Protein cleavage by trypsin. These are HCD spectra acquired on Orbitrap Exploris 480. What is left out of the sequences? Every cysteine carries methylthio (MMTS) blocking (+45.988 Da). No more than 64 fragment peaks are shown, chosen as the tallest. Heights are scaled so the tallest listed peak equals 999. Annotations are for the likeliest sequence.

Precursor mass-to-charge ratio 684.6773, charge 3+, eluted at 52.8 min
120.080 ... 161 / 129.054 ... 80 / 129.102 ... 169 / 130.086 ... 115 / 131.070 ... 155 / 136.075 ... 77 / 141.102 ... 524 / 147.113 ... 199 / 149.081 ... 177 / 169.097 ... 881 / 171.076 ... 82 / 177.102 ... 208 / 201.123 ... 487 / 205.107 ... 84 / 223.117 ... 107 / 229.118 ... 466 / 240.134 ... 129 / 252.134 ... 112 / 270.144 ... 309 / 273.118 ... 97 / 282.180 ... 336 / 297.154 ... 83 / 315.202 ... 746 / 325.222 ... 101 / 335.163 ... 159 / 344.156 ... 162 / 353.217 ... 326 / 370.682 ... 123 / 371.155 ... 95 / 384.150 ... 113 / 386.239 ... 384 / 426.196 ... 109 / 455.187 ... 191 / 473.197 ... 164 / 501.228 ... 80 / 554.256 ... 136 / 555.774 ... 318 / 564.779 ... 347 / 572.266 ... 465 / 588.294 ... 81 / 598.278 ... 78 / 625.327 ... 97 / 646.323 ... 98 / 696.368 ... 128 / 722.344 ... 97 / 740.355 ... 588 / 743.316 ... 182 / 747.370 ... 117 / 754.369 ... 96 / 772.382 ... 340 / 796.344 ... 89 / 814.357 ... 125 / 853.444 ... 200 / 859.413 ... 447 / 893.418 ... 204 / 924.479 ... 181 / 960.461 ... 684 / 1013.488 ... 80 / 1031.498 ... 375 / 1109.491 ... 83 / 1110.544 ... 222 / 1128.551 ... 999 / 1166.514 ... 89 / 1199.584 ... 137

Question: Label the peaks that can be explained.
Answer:
147.113  y1
315.202  y3
386.239  y4
588.294  y6
772.382  y8
859.413  y9
960.461  y10
1031.498  y11
1128.551  y12
564.779  y12++
1199.584  y13
229.118  b2
501.228  b6
572.266  b7
740.355  b9
853.444  b10
924.479  b11
129.102  y1-H2O
130.086  y1-NH3
754.369  y8-H2O
1013.488  y11-H2O
1110.544  y12-H2O
555.774  y12-H2O++
554.256  b7-H2O
722.344  b9-H2O
201.123  a2
141.102  int(AP-CO)
169.097  int(AP)
240.134  int(AAP)
252.134  int(PAT-H2O)
270.144  int(PAT)
273.118  int(SGGA)
282.180  int(PAL)
297.154  int(GAAP)
353.217  int(APAL)
371.155  int(PSDA)

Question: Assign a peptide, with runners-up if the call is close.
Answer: VESGGAAPALAPATSSPSDAPAK (very high, 99%)